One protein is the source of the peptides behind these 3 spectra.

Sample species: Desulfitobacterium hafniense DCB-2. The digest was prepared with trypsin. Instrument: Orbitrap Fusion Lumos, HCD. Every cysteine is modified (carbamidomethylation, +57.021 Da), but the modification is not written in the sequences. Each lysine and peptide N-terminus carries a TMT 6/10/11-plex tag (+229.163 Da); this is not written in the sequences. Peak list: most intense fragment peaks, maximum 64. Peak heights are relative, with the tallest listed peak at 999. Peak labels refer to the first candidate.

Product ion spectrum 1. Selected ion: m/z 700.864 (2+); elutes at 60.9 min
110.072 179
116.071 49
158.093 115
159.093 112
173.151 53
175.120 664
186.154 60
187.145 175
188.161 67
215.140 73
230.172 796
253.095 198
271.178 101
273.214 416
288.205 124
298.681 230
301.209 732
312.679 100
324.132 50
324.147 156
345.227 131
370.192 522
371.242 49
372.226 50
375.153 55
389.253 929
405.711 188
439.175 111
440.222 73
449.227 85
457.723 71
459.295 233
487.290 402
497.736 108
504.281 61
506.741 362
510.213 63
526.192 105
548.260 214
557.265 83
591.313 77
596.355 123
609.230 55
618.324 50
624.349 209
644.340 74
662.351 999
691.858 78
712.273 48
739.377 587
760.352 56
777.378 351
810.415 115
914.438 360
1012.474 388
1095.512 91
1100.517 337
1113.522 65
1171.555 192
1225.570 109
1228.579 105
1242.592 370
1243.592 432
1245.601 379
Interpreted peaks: 175.120 y1; 288.205 y2; 389.253 y3; 504.281 y4; 591.313 y5; 662.351 y6; 777.378 y7; 914.438 y8; 457.723 y8++; 1100.517 y9; 301.209 b1; 487.290 b2; 624.349 b3; 739.377 b4; 810.415 b5; 405.711 b5++; 449.227 b6++; 1012.474 b7; 506.741 b7++; 1113.522 b8; 557.265 b8++; 158.093 y1-NH3; 271.178 y2-NH3; 371.242 y3-H2O; 372.226 y3-NH3; 644.340 y6-H2O; 760.352 y7-NH3; 440.222 b6-H2O++; 497.736 b7-H2O++; 1095.512 b8-H2O; 548.260 b8-H2O++; 273.214 a1; 459.295 a2; 596.355 a3; 691.858 precursor-H2O++; 187.145 int. TI-CO; 215.140 int. TI; 253.095 int. HD; 324.132 int. HDA; 324.147 int. WH; 375.153 int. ASDT; 439.175 int. WHD; 510.213 int. WHDA; 110.072 imm. H; 159.093 imm. W; 230.172 whole tag
Shortlist:
1. AWHDASDTIR (99%)

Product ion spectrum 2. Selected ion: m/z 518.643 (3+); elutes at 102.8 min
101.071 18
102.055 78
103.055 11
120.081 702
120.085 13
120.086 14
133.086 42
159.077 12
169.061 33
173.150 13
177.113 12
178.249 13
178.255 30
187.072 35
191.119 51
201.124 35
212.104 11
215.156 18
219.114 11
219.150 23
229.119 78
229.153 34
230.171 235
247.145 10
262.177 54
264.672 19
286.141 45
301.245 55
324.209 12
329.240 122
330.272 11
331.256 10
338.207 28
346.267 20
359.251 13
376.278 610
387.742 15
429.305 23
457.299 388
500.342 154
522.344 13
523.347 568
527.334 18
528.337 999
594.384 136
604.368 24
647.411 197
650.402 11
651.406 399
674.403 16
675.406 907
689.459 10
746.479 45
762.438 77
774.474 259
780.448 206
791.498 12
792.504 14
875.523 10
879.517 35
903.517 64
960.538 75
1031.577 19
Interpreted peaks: 376.278 y1; 523.347 y2; 262.177 y2++; 594.384 y3; 651.406 y4; 780.448 y5; 879.517 y6; 329.240 b1; 457.299 b2; 528.337 b3; 675.406 b4; 774.474 b5; 903.517 b6; 960.538 b7; 1031.577 b8; 359.251 y1-NH3; 762.438 y5-H2O; 301.245 a1; 429.305 a2; 500.342 a3; 647.411 a4; 746.479 a5; 875.523 a6; 159.077 int. EG-CO; 169.061 int. EG-H2O; 187.072 int. EG; 191.119 int. AF-CO; 201.124 int. VE-CO; 219.114 int. AF; 219.150 int. FV-CO; 229.119 int. VE; 247.145 int. FV; 286.141 int. VEG; 101.071 imm. Q; 102.055 imm. E; 120.081 imm. F; 230.171 whole tag
Shortlist:
1. VQAFVEGAFK (99%)

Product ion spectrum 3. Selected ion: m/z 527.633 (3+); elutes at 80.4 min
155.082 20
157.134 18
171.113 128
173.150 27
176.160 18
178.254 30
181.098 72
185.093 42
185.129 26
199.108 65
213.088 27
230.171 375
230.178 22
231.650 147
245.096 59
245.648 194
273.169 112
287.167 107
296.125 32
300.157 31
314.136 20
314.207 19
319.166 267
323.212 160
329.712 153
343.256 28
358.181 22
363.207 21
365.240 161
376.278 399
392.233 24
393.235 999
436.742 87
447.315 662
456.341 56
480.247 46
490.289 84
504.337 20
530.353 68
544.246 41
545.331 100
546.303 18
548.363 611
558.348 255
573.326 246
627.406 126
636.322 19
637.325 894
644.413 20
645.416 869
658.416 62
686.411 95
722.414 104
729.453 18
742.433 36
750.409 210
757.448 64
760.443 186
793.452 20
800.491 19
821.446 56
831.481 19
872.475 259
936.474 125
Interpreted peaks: 376.278 y1; 447.315 y2; 548.363 y3; 645.416 y4; 323.212 y4++; 760.443 y5; 831.481 y6; 546.303 y8++; 393.235 b1; 490.289 b2; 637.325 b3; 750.409 b4; 821.446 b5; 936.474 b6; 530.353 y3-H2O; 627.406 y4-H2O; 314.207 y4-H2O++; 742.433 y5-H2O; 573.326 b3-CH4SO; 686.411 b4-CH4SO; 757.448 b5-CH4SO; 872.475 b6-CH4SO; 365.240 a1; 722.414 a4; 793.452 a5; 157.134 int. LA-CO; 171.113 int. PT-CO; 181.098 int. PT-H2O; 185.093 int. DP-CO; 185.129 int. LA; 199.108 int. PT; 213.088 int. DP; 245.096 int. PM[Oxidation]; 296.125 int. DPT-H2O; 300.157 int. LAD; 314.136 int. DPT; 358.181 int. PM[Oxidation]L; 544.246 int. PM[Oxidation]LAD; 230.171 whole tag
Shortlist:
1. YPM[Oxidation]LADPTAK (99%)

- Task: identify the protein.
  Alkyl hydroperoxide reductase C (Dhaf_0476, B8FTZ4).

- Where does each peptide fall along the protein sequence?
  VQAFVEGAFK (13-22), AWHDASDTIR (81-90), YPMLADPTAK (94-103).

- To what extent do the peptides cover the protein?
  The peptides cover 30 of the 187 residues, i.e. 16%.